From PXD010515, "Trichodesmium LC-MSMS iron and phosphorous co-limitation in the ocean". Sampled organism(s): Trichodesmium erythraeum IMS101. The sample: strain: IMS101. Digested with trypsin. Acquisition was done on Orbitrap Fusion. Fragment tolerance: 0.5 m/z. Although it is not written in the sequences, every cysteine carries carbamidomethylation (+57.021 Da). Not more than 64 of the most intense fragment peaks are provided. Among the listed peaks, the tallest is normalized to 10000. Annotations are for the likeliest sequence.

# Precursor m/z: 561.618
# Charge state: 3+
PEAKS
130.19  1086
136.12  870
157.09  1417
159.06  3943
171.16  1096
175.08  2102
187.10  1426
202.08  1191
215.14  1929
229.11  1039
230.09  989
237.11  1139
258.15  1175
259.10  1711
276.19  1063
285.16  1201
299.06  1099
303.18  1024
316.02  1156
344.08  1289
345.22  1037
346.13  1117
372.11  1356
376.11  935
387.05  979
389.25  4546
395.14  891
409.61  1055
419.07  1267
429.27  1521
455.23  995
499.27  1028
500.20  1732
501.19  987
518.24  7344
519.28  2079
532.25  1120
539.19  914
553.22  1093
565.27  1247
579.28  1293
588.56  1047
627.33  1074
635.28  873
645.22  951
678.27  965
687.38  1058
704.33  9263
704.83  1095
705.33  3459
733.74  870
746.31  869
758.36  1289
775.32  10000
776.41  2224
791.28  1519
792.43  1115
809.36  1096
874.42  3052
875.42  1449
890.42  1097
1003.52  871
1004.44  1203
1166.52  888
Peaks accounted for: 175.08 = y1+ +R, 276.19 = y2+ +T, 389.25 = y3+ +L, 518.24 = y4+ +E, 704.33 = y5+ +W, 775.32 = y6+ +A, 874.42 = y7+ +V, 1003.52 = y8+ +E, 1166.52 = y9+ +Y, 202.08 = b2+ +SN, 303.18 = b3+ +T, 809.36 = b7+, 704.83 = b12++, 157.09 = y1-H2O+, 258.15 = y2-H2O+, 758.36 = y6-NH3+, 791.28 = b7-H2O+, 890.42 = b8-H2O+, 259.10 = y2-NH3+ or b5++, 500.20 = b5-NH3+ or y4-H2O+, 136.12 = imm. Y, 159.06 = imm. W, 519.28 = y4+ isotope, 776.41 = y6+ isotope, 875.42 = y7+ isotope
Rank 1: SNTLTYEVAWELTR (99%)
PTMs: none; Molecular formula: C75H115N19O25; Monoisotopic mass: 1681.8312 Da; Share of listed intensity explained: 58%; Bonds covered: 11 of 13; Taxon: Trichodesmium erythraeum; Order not fixed by the main ion series: S1-N2, L4-T5